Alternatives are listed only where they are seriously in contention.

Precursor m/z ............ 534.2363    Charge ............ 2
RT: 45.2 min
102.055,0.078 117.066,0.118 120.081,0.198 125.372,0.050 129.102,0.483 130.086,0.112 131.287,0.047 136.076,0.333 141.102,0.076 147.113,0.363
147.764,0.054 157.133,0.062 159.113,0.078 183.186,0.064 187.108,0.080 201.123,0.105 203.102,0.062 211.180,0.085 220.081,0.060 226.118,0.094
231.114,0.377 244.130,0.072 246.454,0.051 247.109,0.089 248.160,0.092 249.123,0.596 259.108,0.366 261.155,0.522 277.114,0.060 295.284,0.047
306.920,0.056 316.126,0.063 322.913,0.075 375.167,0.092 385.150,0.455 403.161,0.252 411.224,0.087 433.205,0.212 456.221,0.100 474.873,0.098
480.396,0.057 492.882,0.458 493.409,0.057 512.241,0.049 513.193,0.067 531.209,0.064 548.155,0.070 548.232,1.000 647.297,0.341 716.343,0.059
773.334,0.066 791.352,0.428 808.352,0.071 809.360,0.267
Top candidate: EFGSVN[Deamidated]GDNK, probability 0.99
Formula: C44H66N12O19 | Calculated monoisotopic mass: 1066.4567 Da | Error: +1.2 ppm | Bond coverage: 6 of 9 | Precursor neutral mass: 1066.458 Da | Residues whose order the peaks leave open: E1-F2, G3-S4, G7-D8
Assigned peaks:
a1: 102.055
immonium F: 120.081
y1-H2O: 129.102
y1-NH3: 130.086
y1: 147.113
SV-CO internal: 159.113
SV internal: 187.108
y2-NH3: 244.130
a2: 249.123
b2-H2O: 259.108
y2: 261.155
b2: 277.114
b3-H2O: 316.126
b4-H2O: 403.161
y4: 433.205
y5-NH3: 531.209
y5: 548.232
y6: 647.297
y8-H2O: 773.334
y8: 791.352

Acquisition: The sample was sourced from Homo sapiens. The sample: material: colorectal tissue, microdissected cells (FFPE); clinical group: cancer. Protein digestion was performed with trypsin. Fragment ions were generated by HCD.